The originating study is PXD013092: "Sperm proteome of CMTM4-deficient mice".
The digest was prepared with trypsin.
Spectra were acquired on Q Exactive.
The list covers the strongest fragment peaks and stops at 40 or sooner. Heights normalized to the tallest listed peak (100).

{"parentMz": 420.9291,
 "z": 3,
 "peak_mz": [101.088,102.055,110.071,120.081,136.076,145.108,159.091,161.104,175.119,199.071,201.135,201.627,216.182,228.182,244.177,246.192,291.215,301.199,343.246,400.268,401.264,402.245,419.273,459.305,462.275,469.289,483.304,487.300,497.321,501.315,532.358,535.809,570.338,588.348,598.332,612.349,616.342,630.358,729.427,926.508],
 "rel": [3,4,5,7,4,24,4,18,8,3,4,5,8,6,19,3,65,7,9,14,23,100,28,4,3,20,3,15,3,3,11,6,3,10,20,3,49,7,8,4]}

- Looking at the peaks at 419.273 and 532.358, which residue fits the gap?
  With a residue mass of 113.084, leucine or isoleucine (L/I) matches the gap of 113.085.

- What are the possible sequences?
  [iTRAQ4plex]-VVGSELIQK[iTRAQ4plex]
Estimated probability: 0.99

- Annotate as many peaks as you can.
  291.215 → y1
419.273 → y2
532.358 → y3
244.177 → b1
343.246 → b2
400.268 → b3
487.300 → b4
616.342 → b5
729.427 → b6
401.264 → y2-18
402.245 → y2-17
201.627 → y2-17^2+
469.289 → b4-18
598.332 → b5-18
216.182 → a1
459.305 → a4
588.348 → a5
102.055 → imm(E)
145.108 → tag ion

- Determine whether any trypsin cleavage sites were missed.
  No site was missed.

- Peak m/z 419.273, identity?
  Assignment for m/z 419.273: y2, i.e. the last 2 residues (QK), charge 1+.

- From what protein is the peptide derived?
  26S proteasome regulatory subunit 4 (Psmc1, P62192), residues 250 to 258.